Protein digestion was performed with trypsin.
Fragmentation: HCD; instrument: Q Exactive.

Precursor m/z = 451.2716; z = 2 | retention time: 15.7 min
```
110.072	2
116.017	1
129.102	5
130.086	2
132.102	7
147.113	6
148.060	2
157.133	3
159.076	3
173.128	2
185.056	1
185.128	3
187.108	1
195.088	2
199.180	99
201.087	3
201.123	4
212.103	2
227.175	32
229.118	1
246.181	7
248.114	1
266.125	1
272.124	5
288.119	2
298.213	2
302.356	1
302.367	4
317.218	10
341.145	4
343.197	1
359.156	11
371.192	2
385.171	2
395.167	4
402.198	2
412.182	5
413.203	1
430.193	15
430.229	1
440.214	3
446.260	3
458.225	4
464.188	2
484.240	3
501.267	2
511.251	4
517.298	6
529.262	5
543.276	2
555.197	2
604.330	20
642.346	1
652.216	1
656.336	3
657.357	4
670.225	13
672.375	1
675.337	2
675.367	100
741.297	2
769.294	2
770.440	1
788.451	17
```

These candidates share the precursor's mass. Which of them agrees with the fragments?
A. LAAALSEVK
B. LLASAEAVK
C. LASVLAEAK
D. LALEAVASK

Final answer: B, LLASAEAVK. A count of matched b and y ions gives 4 for A, 10 for B, 3 for C and 5 for D.

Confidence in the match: 99%
Matched peaks: y1-H2O = 129.102 | y1-NH3 = 130.086 | y1 = 147.113 | internal-LA-CO = 157.133 | internal-AS = 159.076 | internal-LA = 185.128 | a2 = 199.180 | internal-AE = 201.087 | b2 = 227.175 | y2 = 246.181 | internal-AEA = 272.124 | internal-SAE = 288.119 | b3 = 298.213 | y3 = 317.218 | internal-LASA = 343.197 | internal-ASAE = 359.156 | internal-AEAV = 371.192 | y4 = 446.260 | y5 = 517.298 | y6 = 604.330 | y7-H2O = 657.357 | y7 = 675.367 | y8-H2O = 770.440 | y8 = 788.451